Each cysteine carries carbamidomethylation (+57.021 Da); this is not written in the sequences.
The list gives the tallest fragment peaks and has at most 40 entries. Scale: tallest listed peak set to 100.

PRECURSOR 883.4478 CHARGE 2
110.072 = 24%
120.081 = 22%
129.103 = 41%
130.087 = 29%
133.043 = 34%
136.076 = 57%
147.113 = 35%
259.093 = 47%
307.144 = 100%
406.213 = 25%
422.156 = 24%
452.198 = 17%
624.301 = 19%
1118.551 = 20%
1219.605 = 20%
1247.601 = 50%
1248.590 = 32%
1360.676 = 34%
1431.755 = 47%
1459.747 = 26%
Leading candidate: EEYLIQRGEEIVCK (secure)
Formula: C76H124N20O26S
Theoretical neutral mass: 1764.8716 Da
Precursor mass error: +5.3 ppm
Intensity explained: 87%
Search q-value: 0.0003
From protein: Complement factor H (CFH, F7E3H8)
Position in protein: 847-860
Organism: Equus caballus
Precursor neutral mass: 1764.881 Da
Order taken from the database: L4-E9
What each peak is:
110.072 = 24% none
120.081 = 22% none
129.103 = 41% y1-H2O
130.087 = 29% y1-NH3
133.043 = 34% C(cam) immonium
136.076 = 57% Y immonium
147.113 = 35% y1
259.093 = 47% b2
307.144 = 100% y2
406.213 = 25% y3
422.156 = 24% b3
452.198 = 17% none
624.301 = 19% b10^2
1118.551 = 20% b9
1219.605 = 20% a10
1247.601 = 50% b10
1248.590 = 32% none
1360.676 = 34% b11
1431.755 = 47% a12
1459.747 = 26% b12

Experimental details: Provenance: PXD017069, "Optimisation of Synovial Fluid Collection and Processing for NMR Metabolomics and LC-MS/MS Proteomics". Sample species: Equus caballus. Recorded for this sample: material: synovial fluid; digestion: Lys-C then trypsin. Digestion of the proteins employed trypsin. The instrument was Q Exactive.